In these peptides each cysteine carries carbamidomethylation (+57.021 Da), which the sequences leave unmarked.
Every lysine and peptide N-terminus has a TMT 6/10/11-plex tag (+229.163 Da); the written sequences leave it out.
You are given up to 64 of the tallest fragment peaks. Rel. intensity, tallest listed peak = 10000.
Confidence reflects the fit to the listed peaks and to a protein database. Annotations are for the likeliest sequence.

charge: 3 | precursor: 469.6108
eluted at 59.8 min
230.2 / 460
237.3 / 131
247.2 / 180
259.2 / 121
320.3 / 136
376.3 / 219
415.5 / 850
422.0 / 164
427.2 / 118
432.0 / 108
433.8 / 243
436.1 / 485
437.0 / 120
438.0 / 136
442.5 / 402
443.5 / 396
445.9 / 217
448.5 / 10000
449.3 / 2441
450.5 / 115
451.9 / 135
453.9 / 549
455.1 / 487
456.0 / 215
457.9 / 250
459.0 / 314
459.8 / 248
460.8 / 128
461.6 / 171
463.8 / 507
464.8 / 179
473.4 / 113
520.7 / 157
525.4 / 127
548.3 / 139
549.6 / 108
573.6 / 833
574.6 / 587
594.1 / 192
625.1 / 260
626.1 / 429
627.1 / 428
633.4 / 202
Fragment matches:
a2 415.5
y1 376.3
Sequence: RGVSM[Oxidation]GTPK (confidence 0.90)
Bond coverage: 1 of 8; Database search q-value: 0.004; Precursor neutral mass: 1405.811 Da

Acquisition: Material from Homo sapiens was analysed. Proteolysis: trypsin. The instrument in this experiment was Orbitrap Fusion; ions were fragmented by CID. The fragment scans are low resolution (about ±0.5 m/z).